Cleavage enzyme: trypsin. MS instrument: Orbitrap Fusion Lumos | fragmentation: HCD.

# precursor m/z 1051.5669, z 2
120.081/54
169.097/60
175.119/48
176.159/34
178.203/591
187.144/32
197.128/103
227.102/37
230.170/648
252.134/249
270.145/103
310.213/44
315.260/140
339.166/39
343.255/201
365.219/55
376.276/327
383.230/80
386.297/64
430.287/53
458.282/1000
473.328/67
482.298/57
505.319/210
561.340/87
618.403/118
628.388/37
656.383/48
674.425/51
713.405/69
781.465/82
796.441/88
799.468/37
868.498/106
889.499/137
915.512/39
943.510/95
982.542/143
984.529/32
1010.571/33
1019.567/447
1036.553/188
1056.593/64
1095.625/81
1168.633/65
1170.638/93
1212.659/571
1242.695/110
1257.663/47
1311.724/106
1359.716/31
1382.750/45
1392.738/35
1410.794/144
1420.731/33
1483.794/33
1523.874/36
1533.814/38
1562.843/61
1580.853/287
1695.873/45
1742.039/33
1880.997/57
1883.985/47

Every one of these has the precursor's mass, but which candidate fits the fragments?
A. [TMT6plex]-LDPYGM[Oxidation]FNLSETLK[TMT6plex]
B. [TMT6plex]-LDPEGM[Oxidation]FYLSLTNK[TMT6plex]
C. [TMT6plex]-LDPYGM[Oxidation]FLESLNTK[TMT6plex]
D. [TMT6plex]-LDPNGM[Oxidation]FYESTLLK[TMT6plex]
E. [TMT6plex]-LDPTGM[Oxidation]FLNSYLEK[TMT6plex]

E fits best. b and y ions matched to peaks: 3 for A, 3 for B, 3 for C, 3 for D and 12 for E.

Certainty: 99%
What each peak is:
| m/z | ion |
|---|---|
| 458.282 | b2 |
| 230.170 | intact tag |
| 1019.567 | precursor-64^2+ |
| 376.276 | y1 |
| 1580.853 | y12-64 |
| 505.319 | y2 |
| 343.255 | b1 |
| 982.542 | y6 |
| 315.260 | a1 |
| 618.403 | y3 |
| 1242.695 | y8 |
| 868.498 | y5 |
| 943.510 | b7-64 |
| 1170.638 | b9-64 |
| 796.441 | b6-64 |
| 781.465 | y4 |
| 1095.625 | y7 |
| 713.405 | b5 |
| 1056.593 | b8-64 |
| 120.081 | F immonium |
| 430.287 | a2 |
| 656.383 | b4 |
| 1257.663 | b10-64 |
| 1695.873 | y13-64 |
| 1382.750 | y10-64 |
| 1533.814 | b12-64 |
| 628.388 | a4 |
| 1420.731 | b11-64 |
| 1483.794 | y11-64 |